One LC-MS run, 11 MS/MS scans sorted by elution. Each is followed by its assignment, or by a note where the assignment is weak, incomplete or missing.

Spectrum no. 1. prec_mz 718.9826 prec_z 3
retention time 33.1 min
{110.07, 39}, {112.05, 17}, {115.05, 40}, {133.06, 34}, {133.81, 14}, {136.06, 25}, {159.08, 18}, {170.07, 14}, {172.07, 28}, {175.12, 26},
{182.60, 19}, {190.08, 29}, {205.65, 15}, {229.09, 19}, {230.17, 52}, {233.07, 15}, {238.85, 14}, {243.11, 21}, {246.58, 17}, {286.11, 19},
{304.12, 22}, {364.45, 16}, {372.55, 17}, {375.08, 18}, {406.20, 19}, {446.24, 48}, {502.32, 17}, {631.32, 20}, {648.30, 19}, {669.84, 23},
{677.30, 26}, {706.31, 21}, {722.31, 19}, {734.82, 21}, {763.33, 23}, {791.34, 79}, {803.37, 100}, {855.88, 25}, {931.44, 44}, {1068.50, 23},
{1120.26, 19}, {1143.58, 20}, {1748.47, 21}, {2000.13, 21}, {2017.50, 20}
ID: [TMT6plex]-TDNAGDQHGGGGGGGGGAGAAGGGGG [0.90]
Theoretical neutral mass: 2153.9274 Da; Error: -0.6 ppm; Order not fixed by the main ion series: T1-D2, N3-A4, G5-D6, A18-A21
Explained peaks:
  803.37 b6
  791.34 b17^2
  230.17 intact tag
  446.24 b2
  931.44 b7
  115.05 y2-H2O
  110.07 imm H
  133.06 y2
  190.08 y3
  172.07 y3-H2O
  677.30 b13^2
  1068.50 b8
  304.12 y5
  243.11 internal NAG
  631.32 b4
  229.09 y4-H2O

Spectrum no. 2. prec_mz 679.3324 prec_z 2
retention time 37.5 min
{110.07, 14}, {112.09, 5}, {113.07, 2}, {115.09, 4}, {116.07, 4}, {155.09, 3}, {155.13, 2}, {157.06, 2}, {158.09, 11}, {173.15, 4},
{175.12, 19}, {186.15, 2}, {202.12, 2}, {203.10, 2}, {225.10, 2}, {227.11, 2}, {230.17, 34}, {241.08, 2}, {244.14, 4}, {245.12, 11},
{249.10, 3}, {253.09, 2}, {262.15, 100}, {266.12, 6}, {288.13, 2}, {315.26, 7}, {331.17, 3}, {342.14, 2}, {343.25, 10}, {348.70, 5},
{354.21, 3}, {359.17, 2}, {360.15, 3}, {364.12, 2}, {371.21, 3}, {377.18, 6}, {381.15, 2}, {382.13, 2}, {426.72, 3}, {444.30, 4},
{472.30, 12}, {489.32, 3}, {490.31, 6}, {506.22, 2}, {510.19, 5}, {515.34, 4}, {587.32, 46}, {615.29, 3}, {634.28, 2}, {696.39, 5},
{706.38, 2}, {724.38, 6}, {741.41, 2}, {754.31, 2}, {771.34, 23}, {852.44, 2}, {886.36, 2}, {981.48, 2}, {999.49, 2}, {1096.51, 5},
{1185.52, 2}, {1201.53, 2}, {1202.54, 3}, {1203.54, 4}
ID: [TMT6plex]-LEN[Deamidated]HQEN[Deamidated]SR [0.99]
Theoretical neutral mass: 1356.6473 Da; Error: +2.2 ppm; Order not fixed by the main ion series: none
Explained peaks:
  262.15 y2
  587.32 b3
  230.17 intact tag
  771.34 y6
  175.12 y1
  110.07 imm H
  472.30 b2
  245.12 y2-NH3
  158.09 y1-NH3
  343.25 b1
  315.26 a1
  724.38 b4
  377.18 y3
  266.12 internal HQ
  510.19 internal EN[Deamidated]HQ
  1096.51 b7
  112.09 imm R-NH3
  696.39 a4
  244.14 y2-H2O
  444.30 a2
  360.15 y3-NH3
  426.72 b5^2
  634.28 y5
  364.12 internal EN[Deamidated]H-H2O
  382.13 internal EN[Deamidated]H
  852.44 b5
  225.10 internal N[Deamidated]H-CO
  981.48 b6
  359.17 y3-H2O
  381.15 internal N[Deamidated]HQ
  506.22 y4
  754.31 y6-NH3
  886.36 y7
  253.09 internal N[Deamidated]H
  706.38 b4-H2O

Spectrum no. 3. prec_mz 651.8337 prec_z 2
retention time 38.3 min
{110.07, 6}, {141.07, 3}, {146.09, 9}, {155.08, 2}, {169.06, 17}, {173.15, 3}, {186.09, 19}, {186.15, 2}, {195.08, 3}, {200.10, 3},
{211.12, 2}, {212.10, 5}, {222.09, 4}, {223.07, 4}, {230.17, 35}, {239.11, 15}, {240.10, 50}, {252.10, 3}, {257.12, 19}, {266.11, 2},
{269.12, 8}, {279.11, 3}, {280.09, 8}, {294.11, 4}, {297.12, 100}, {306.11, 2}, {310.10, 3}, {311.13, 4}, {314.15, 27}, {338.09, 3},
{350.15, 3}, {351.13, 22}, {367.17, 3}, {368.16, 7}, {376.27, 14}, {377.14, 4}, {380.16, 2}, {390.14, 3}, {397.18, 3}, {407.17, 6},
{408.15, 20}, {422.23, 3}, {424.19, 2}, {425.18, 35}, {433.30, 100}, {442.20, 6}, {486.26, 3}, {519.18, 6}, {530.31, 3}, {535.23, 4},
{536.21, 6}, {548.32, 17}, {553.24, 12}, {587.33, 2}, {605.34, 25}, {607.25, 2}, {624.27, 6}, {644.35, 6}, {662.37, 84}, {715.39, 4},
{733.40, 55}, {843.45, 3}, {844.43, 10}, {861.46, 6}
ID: QGQQQAGGDGK[TMT6plex] [0.99]
Theoretical neutral mass: 1301.6527 Da; Error: +0.1 ppm; Order not fixed by the main ion series: Q1-G2
Explained peaks:
  433.30 y2
  297.12 b3-NH3
  662.37 y5
  733.40 y6
  230.17 intact tag
  425.18 b4-NH3
  314.15 b3
  605.34 y4
  186.09 b2
  257.12 internal QQ
  548.32 y3
  169.06 b2-NH3
  376.27 y1
  553.24 b5-NH3
  844.43 y7-NH3
  624.27 b6-NH3
  644.35 y5-H2O
  442.20 b4
  861.46 y7
  715.39 y6-H2O
  530.31 y3-H2O
  200.10 internal QA
  843.45 y7-H2O
  422.23 y7-H2O^2
  486.26 y8-H2O^2
  587.33 y4-H2O
  424.19 b4-H2O

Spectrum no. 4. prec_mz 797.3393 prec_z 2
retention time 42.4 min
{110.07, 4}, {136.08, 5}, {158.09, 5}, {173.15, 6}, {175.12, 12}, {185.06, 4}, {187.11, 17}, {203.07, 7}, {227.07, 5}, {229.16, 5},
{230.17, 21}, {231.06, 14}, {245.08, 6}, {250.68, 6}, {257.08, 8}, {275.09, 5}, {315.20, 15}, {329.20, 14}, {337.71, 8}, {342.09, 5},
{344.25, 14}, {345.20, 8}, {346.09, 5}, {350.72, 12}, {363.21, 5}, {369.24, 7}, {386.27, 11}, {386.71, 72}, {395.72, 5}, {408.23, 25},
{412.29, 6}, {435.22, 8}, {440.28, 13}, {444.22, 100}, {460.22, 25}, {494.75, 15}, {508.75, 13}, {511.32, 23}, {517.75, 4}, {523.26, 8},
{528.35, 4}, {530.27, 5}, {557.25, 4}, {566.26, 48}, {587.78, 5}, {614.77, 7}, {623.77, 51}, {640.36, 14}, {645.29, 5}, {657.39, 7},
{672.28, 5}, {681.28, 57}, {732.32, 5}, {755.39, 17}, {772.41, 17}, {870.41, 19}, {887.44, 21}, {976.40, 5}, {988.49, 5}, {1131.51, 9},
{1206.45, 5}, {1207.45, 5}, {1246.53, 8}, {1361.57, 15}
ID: [TMT6plex]-RAAEDDEDDDVD [0.99]
Theoretical neutral mass: 1592.6641 Da; Error: -0.0 ppm; Order not fixed by the main ion series: V11-D12
Explained peaks:
  444.22 b6^2
  681.28 b10^2
  623.77 b9^2
  566.26 b8^2
  511.32 b3-NH3
  230.17 intact tag
  887.44 b6
  870.41 b6-NH3
  772.41 b5
  755.39 b5-NH3
  1361.57 b10
  640.36 b4-NH3
  231.06 internal DD
  440.28 b2-NH3
  508.75 b7^2
  386.27 b1
  1131.51 b8
  1246.53 b9
  435.22 b6-H2O^2
  657.39 b4
  614.77 b9-H2O^2
  203.07 internal DD-CO
  245.08 internal ED
  672.28 b10-H2O^2
  227.07 internal ED-H2O
  346.09 internal DDD
  528.35 b3
  557.25 b8-H2O^2

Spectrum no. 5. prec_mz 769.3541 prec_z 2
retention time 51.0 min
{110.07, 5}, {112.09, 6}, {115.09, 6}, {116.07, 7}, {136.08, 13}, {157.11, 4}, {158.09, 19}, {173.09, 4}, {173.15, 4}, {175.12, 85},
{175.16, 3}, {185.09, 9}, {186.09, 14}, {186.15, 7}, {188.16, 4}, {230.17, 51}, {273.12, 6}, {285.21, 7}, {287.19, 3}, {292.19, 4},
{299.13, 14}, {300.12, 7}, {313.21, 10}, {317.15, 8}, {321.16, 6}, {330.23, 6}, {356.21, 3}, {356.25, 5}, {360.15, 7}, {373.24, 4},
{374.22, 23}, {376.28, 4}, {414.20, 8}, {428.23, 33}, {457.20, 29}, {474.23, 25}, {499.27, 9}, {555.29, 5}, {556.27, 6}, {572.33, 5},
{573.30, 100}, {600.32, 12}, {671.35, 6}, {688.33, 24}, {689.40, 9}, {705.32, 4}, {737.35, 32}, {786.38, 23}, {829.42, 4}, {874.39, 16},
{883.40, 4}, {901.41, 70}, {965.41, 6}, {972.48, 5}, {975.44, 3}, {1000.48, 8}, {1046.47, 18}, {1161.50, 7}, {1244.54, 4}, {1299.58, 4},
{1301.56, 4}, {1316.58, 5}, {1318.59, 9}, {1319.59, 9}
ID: [TMT6plex]-M[Oxidation]DATAN[Deamidated]DVPSDR [0.98]
Theoretical neutral mass: 1536.6929 Da; Error: +0.5 ppm; Order not fixed by the main ion series: A5-N6, P9-D11
Explained peaks:
  573.30 y5
  175.12 y1
  901.41 b7-CH4SO
  230.17 intact tag
  428.23 b2-CH4SO
  737.35 precursor-CH4SO^2
  457.20 y4-NH3
  474.23 y4
  688.33 y6
  786.38 b6-CH4SO
  158.09 y1-NH3
  1046.47 y10
  874.39 y8
  600.32 b4-CH4SO
  185.09 internal PS
  499.27 b3-CH4SO
  1000.48 b8-CH4SO
  360.15 y3-NH3
  1161.50 y11
  300.12 internal PSD
  556.27 y5-NH3
  273.12 y2-NH3
  671.35 b5-CH4SO
  112.09 imm R-NH3
  965.41 b7
  555.29 y5-H2O
  157.11 y1-H2O
  173.09 internal AT
  975.44 y9

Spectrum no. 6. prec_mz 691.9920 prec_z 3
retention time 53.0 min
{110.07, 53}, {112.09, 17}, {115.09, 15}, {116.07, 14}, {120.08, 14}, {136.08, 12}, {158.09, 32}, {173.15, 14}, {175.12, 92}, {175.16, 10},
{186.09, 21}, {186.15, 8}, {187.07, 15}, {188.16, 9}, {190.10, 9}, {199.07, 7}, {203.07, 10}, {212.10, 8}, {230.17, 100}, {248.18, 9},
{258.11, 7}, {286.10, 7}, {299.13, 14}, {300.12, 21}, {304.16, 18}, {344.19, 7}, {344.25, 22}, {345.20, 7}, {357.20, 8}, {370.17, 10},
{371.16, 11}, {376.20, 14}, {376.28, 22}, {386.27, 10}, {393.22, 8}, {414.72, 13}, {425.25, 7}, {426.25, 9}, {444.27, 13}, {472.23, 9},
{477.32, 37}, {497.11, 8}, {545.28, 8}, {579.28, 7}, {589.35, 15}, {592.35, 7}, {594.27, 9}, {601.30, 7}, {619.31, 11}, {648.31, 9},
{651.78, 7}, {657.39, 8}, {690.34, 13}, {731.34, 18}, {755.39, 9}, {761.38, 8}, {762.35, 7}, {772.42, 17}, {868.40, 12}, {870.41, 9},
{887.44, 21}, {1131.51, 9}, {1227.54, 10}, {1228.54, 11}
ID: [TMT6plex]-RAAEDDEDDDVDTK[TMT6plex], carrying a sodium ion in place of a proton (+21.982 Da) at an undetermined site [0.90]
Explained peaks:
  230.17 intact tag
  477.32 y2
  376.28 y1
  887.44 b6
  772.42 b5
  112.09 imm R-NH3
  414.72 y5^2
  386.27 b1
  755.39 b5-NH3
  472.23 y6^2
  870.41 b6-NH3
  594.27 y8^2
  1131.51 b8
  657.39 b4
  357.20 y4^2
  651.78 y9^2

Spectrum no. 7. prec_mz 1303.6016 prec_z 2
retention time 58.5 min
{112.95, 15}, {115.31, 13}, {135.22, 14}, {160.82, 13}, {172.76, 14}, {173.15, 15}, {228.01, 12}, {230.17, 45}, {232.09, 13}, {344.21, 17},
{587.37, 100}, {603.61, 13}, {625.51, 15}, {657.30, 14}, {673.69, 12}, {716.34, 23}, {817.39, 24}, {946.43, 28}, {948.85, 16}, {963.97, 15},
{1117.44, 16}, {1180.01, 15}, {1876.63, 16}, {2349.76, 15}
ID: [TMT6plex]-NEENTEPGAESSENADDPNK[TMT6plex] via the M+1 peak [0.90]
Theoretical neutral mass: 2604.1829 Da; Order not fixed by the main ion series: E2-N4, P7-D17, P18-K20
Explained peaks:
  587.37 y3
  230.17 intact tag
  946.43 b6
  817.39 b5
  716.34 b4
  344.21 b1

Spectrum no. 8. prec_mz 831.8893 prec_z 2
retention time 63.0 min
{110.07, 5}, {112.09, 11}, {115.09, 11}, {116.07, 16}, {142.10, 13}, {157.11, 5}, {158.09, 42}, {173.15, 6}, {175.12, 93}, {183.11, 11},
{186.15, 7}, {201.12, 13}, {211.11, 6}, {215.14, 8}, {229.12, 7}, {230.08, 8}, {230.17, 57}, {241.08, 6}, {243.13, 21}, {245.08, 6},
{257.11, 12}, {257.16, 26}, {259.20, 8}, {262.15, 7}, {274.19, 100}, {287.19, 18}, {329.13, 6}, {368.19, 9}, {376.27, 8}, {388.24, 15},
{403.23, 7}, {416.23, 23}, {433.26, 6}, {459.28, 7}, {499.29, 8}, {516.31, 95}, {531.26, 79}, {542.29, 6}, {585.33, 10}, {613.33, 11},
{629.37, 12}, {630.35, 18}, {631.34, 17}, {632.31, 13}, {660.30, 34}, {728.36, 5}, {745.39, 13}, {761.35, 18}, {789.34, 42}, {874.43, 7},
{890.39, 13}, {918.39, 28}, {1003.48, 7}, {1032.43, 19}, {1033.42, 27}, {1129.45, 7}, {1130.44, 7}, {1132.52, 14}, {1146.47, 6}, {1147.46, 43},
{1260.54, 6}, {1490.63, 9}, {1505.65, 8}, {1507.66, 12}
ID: [TMT6plex]-GEDEEENN[Deamidated]LEVR [0.80] or [TMT6plex]-GEDEEEN[Deamidated]NLEVR [0.20]
Explained peaks, assuming the first:
  274.19 y2
  516.31 y4
  175.12 y1
  531.26 b3
  230.17 intact tag
  1147.46 b8
  789.34 b5
  158.09 y1-NH3
  660.30 b4
  918.39 b6
  257.16 y2-NH3
  416.23 b2
  243.13 internal LE
  1032.43 b7
  287.19 b1
  761.35 a5
  631.34 y5
  388.24 a2
  1132.52 y9
  201.12 internal N[Deamidated]L-CO
  890.39 a6
  745.39 y6
  632.31 a4
  112.09 imm R-NH3
  613.33 y5-H2O
  499.29 y4-NH3
  215.14 internal LE-CO
  259.20 a1
  230.08 internal NN[Deamidated]
  403.23 y3
  1130.44 b8-NH3
  229.12 internal N[Deamidated]L
  1129.45 b8-H2O
  245.08 internal ED
  1260.54 b9
  728.36 y6-NH3
  157.11 y1-H2O

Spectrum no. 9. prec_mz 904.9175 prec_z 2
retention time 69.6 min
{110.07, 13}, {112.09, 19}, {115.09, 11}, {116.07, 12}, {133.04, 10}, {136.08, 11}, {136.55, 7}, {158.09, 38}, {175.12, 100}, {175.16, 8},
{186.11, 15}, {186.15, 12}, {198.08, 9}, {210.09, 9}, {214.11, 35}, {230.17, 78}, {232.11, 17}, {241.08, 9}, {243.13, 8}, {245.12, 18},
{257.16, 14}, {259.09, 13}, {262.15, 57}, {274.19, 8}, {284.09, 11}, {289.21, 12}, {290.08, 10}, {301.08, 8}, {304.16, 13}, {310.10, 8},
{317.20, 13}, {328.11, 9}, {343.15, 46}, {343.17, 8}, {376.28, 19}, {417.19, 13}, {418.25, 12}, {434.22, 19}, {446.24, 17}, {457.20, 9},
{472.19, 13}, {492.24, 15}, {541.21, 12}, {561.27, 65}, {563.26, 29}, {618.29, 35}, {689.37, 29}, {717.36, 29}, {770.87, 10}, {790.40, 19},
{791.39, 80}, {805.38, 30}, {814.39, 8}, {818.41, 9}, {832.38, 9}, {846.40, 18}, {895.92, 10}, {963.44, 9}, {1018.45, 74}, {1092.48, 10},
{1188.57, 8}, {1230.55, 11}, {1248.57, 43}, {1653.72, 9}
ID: [TMT6plex]-SEDGVEGDLGETQ[Deamidated]SR [0.98]
Theoretical neutral mass: 1807.8275 Da; Error: -3.9 ppm; Order not fixed by the main ion series: G7-D8, L9-E11, T12-Q13
Explained peaks:
  175.12 y1
  791.39 y7
  230.17 intact tag
  1018.45 b8
  561.27 b3
  262.15 y2
  1248.57 y12
  158.09 y1-NH3
  618.29 b4
  717.36 b5
  689.37 a5
  112.09 imm R-NH3
  846.40 b6
  245.12 y2-NH3
  446.24 b2
  492.24 y4
  317.20 b1
  289.21 a1
  418.25 a2
  1230.55 y12-H2O
  1092.48 y10
  895.92 precursor-H2O^2
  963.44 y9
  818.41 a6

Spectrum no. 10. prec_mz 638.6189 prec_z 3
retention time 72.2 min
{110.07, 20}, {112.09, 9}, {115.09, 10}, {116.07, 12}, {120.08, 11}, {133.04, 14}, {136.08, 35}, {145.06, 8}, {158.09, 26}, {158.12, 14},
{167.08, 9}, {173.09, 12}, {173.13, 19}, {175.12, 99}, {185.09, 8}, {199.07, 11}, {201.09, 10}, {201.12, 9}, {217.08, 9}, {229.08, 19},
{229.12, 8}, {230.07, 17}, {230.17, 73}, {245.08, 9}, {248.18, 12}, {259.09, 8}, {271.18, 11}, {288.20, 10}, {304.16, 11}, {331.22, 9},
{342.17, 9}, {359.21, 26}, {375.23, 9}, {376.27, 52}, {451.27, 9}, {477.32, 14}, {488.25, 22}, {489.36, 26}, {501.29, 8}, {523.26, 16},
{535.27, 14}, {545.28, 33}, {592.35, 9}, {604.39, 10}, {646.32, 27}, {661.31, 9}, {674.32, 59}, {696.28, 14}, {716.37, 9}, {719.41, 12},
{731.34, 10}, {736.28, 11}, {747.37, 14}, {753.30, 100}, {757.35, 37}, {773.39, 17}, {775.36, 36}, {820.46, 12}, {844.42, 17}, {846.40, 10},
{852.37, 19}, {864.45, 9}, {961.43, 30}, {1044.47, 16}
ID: unidentified

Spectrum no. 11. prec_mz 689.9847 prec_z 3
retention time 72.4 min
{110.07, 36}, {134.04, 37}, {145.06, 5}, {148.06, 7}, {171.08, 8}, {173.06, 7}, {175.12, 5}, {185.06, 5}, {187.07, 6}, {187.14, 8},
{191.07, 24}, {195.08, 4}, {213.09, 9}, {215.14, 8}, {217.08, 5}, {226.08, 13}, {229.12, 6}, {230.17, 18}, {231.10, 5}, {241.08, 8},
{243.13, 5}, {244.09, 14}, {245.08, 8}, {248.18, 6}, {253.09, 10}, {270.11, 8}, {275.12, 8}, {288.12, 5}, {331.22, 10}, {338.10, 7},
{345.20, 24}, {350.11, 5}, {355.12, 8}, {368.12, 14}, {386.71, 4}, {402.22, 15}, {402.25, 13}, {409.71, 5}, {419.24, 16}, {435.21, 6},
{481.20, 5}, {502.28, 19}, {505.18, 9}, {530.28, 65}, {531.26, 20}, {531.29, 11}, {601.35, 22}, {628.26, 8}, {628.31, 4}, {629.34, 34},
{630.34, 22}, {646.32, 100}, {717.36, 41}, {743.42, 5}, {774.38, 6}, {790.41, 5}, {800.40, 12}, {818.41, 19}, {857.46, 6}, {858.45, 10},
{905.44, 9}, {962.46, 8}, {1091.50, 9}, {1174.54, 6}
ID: [TMT6plex]-DGQVIN[Deamidated]ETSQHHDDLE via the M+1 peak [0.65] or [TMT6plex]-DGQVIN[Deamidated]ETSQ[Deamidated]HHDDLE [0.15] or [TMT6plex]-DGQ[Deamidated]VINETSQHHDDLE via the M+1 peak [0.05]
Explained peaks, assuming the first:
  530.28 b3
  110.07 imm H
  629.34 b4
  345.20 b1
  601.35 a4
  502.28 a3
  230.17 intact tag
  402.22 b2
  368.12 internal HDD
  505.18 internal HHDD
  628.26 y5
  148.06 y1
  857.46 b6
  243.13 y2-H2O
  481.20 internal HDDL

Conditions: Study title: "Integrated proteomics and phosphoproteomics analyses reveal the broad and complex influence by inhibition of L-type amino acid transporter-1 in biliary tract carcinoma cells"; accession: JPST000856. The sample was obtained from Homo sapiens. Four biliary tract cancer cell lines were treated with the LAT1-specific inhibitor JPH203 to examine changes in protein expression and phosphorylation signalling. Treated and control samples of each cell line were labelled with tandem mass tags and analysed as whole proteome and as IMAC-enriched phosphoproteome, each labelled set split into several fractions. Cells treated with JPH203 for 1 day; proteins digested, TMT-labelled, phosphopeptides enriched by immobilized metal affinity chromatography (IMAC) or whole proteome analysed; fractionated; LC-MS/MS on Q Exactive with MS2-based TMT quantitation. Conditions of this sample: strain: KKU-055; material: biliary tract cancer cells; extract: whole proteome. Proteolytic enzyme: trypsin. MS/MS acquired on Q Exactive.